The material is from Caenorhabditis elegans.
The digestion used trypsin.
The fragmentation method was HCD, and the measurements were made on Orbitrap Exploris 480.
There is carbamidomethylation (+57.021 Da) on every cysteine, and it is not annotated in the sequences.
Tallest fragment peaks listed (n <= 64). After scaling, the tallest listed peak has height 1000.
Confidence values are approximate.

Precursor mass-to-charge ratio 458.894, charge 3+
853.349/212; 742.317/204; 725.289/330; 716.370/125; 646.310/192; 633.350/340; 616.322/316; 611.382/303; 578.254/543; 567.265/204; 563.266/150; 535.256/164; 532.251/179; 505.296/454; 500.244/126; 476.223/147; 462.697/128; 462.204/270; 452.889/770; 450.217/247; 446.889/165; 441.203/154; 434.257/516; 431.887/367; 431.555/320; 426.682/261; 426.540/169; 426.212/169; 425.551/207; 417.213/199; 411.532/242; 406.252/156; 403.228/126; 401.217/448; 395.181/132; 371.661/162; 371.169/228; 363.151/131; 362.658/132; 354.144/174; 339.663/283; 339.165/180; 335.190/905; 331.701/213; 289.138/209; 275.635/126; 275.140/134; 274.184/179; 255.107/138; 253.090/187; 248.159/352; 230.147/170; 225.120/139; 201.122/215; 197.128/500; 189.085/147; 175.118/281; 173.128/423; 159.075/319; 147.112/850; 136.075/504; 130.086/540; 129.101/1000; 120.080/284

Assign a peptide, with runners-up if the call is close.
* QLDHTM(+15.99)QAVSTK	secure

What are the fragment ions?
129.101 is y1-H2O, 335.190 is y3, 147.112 is y1, 452.889 is precursor-H2O(3+), 578.254 is b5-NH3, 130.086 is y1-NH3, 434.257 is y4, 505.296 is y5, 248.159 is y2, 633.350 is y6, 725.289 is b6-NH3, 616.322 is y6-NH3, 462.204 is b8-H2O(2+), 426.682 is b7-H2O(2+), 853.349 is b7-NH3, 289.138 is b5-H2O(2+), 567.265 is y10(2+), 742.317 is b6, 253.090 is int(DH), 339.165 is b3-H2O, 230.147 is y2-H2O, 371.661 is b6(2+), 476.223 is b4-H2O, 189.085 is int(ST), 225.120 is b2-NH3, 362.658 is b6-H2O(2+), 363.151 is b6-NH3(2+), 462.697 is b8-NH3(2+)

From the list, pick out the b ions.
b6.